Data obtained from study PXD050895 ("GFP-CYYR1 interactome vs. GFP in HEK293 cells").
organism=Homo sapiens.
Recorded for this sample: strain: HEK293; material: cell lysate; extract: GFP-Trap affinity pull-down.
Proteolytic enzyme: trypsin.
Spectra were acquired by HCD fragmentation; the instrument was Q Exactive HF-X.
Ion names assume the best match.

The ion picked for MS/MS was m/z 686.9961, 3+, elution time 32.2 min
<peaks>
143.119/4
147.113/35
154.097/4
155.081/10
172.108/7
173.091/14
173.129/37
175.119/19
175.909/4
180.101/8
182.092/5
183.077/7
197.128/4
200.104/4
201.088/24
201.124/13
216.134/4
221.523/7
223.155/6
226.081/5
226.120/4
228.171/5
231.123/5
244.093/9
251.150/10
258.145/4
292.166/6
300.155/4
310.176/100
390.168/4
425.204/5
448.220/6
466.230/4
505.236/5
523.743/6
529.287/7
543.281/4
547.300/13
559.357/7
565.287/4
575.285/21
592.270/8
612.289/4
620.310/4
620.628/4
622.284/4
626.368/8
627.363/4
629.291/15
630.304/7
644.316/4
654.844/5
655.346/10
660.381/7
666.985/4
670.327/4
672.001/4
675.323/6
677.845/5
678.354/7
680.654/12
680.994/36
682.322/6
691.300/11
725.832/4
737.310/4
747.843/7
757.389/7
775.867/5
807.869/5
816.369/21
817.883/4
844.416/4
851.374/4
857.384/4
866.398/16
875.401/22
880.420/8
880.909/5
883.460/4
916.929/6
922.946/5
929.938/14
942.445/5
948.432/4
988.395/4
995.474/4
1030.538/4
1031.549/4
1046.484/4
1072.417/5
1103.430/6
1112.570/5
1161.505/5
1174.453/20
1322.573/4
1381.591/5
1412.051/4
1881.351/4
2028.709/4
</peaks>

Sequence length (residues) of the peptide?
Number of residues: 18.

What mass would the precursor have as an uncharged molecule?
2057.966 Da, from (m/z − 1.00728) × 3.

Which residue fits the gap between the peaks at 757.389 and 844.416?
The distance between the peaks is 87.027, which fits the residue mass of serine (S), 87.032.

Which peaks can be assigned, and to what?
y1 at 147.113; y2 at 310.176; y3 at 425.204; y5 at 629.291; y6 at 757.389; y7 at 844.416; y8 2+ at 466.230; y9 at 1046.484; y9 2+ at 523.743; y10 at 1161.505; y12 at 1381.591; y12 2+ at 691.300; y13 2+ at 747.843; y14 2+ at 816.369; y15 2+ at 880.420; b2 at 201.088; b3 at 300.155; b16 2+ at 875.401; y2-H2O at 292.166; b2-H2O at 183.077; b5-H2O at 547.300; b6-H2O at 660.381; b16-H2O 2+ at 866.398; b17-NH3 2+ at 948.432; a2 at 173.091; prec-H2O 3+ at 680.994; int(SK) at 216.134; int(HI-CO) at 223.155; int(VK) at 228.171; int(HI) at 251.150; int(KGFD) at 448.220

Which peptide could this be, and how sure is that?
EAVKHIGYDDSSKGFDYK - 0.99

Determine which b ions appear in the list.
b2, b3 and b16.

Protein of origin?
S-adenosylmethionine synthase isoform type-2 (MAT2A, P31153), residues 85 to 102.

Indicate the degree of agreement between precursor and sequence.
The m/z should be 686.9971 in theory, so the error is -1.4 ppm.

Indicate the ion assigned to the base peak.
You are looking at y2 at m/z 310.176, which corresponds to the last 2 residues (YK), charge 1+.